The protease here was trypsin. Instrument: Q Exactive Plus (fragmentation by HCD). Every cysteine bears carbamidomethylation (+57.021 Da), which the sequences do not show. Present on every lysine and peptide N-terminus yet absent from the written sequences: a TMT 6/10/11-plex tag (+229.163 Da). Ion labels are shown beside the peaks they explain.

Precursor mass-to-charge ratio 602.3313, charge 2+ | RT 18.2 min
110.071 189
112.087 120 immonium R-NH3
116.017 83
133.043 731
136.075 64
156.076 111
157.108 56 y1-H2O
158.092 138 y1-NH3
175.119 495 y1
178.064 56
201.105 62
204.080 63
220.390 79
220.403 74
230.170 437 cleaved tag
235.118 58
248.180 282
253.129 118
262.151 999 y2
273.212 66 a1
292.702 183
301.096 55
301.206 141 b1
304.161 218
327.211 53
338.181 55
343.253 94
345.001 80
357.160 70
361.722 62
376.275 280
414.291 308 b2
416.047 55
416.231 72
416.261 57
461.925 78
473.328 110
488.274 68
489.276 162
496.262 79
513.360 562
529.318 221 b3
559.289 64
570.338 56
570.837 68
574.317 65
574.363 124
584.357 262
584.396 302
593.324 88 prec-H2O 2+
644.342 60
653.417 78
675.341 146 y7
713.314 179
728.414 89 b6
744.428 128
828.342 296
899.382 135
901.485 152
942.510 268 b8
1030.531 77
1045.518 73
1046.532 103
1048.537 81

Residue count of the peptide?
The peptide has 10 residues.

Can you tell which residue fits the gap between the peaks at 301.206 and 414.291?
The gap equals 113.085 and corresponds to leucine or isoleucine (L/I), which has a residue mass of 113.084.

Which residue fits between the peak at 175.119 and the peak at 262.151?
The separation is 87.032, consistent with serine (S) at residue mass 87.032.

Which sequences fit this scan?
- AIDAAGVDSR, 0.99

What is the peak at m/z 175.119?
Ion: y1. m/z: 175.119. Corresponds to the last residue (R), charge 1+.